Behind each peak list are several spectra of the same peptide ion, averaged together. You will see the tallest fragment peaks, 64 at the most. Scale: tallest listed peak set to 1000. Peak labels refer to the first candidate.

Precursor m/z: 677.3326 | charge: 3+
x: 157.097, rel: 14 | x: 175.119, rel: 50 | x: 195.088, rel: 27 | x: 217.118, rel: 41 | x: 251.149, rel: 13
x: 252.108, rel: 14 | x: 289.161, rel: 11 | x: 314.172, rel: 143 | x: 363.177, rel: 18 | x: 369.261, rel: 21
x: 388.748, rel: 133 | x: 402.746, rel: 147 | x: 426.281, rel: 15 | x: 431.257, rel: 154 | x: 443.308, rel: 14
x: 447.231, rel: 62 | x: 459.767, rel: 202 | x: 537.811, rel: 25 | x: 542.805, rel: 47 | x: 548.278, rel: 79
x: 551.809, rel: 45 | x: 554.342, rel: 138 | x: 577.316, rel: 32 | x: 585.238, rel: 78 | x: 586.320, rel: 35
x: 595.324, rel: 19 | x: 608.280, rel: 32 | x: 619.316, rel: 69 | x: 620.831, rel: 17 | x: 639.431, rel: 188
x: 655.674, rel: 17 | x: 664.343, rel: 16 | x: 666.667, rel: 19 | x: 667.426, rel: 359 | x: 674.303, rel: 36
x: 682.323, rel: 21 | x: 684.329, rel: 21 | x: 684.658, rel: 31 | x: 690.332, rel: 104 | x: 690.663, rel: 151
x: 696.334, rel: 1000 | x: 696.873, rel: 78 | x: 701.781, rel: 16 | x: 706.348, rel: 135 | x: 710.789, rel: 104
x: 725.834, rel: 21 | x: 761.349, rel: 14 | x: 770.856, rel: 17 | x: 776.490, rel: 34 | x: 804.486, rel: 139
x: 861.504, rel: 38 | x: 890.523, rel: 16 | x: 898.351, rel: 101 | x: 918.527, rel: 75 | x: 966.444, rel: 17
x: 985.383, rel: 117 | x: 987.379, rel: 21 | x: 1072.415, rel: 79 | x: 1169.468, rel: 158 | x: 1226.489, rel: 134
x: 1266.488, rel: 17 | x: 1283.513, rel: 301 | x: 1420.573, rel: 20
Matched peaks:
y1 +R	175.12
y2 +N	289.16
y4 +GT	447.23
y5 +T	548.28
y6 +A	619.32
y7 +S	706.35
b3 +RVL	369.26
b4 +G	426.28
b5 +Q	554.34
b6 +L	667.43
b7 +H	804.49
b7 2+	402.75
b8 +G	861.50
b8 2+	431.26
b9 +G	918.53
b9 2+	459.77
b11 2+ +PS	551.81
b12 2+ +S	595.32
b11-H2O 2+	542.81
b12-H2O 2+	586.32
a6	639.43
a7	776.49
a9	890.52
internal HG	195.09
internal LH	251.15
internal HGG	252.11
Peptide call: RVLGQLHGGPSSC[Dioxidation]SATGTNR
Estimated confidence: 0.99
Lower-ranked matches: none found
Molecular formula: C80H136N30O30S; Theoretical neutral mass: 2028.9759 Da; Share of listed intensity explained: 40%; Bonds covered: 15 of 19

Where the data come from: Derived from Escherichia coli. The fragments were produced by HCD.